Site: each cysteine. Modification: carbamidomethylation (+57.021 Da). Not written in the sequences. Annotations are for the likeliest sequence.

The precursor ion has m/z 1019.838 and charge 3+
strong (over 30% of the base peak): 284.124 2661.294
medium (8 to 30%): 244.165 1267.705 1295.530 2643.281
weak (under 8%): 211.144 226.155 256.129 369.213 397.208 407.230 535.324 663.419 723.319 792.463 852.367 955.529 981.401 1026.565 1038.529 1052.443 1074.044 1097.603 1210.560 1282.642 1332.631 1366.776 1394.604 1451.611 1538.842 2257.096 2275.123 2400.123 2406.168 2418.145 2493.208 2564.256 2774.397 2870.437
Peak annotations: 244.165 is y2 +PK | 407.230 is y3 +Y | 535.324 is y4 +K | 663.419 is y5 +K | 792.463 is y6 +E | 955.529 is y7 +Y | 1026.565 is y8 +A | 1097.603 is y9 +A | 1267.705 is y11 +GL | 1366.776 is y12 +V | 1538.842 is y14 +GD | 1038.529 is y19^2 | 1074.044 is y20^2 +A | 2275.123 is y21 +Q | 2406.168 is y22 +M | 2493.208 is y23 +S | 2564.256 is y24 +A | 1282.642 is y24^2 | 2661.294 is y25 +P | 2774.397 is y26 +L | 284.124 is b3 +DAP | 397.208 is b4 +L | 226.155 is y2-H2O | 2257.096 is y21-H2O | 2643.281 is y25-H2O | 256.129 is a3 | 369.213 is a4 | 211.144 is PL internal
Matches:
* DAPLPASMQAHEEAAGDVGLAAYEKKYPK	very high, 99%
PTMs: none; Molecular formula: C135H209N35O44S; Calculated mass: 3056.4913 Da; Bond coverage: 19 of 28; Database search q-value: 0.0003; From protein: Uncharacterized protein (NVIE_010650, A0A060HNZ6); Residues: 72-100; Organism: Nitrososphaera viennensis; Order not fixed by the main ion series: D1-P3, H11-A15, G16-D17, G19-L20, P28-K29

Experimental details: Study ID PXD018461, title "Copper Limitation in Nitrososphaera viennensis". The sample analysed here came from Nitrososphaera viennensis EN76. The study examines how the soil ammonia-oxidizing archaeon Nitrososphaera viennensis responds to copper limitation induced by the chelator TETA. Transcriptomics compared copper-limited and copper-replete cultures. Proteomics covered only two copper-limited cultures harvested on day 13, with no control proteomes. Sample details: strain: EN76; material: cells; treatment: copper limitation (TETA chelator); time: 13 days; extract: TRIzol protein extract. Proteins were proteolysed with trypsin. Spectrometer: Q Exactive Plus. Processing: isotope clusters collapsed and converted to charge 1; other peaks left as measured.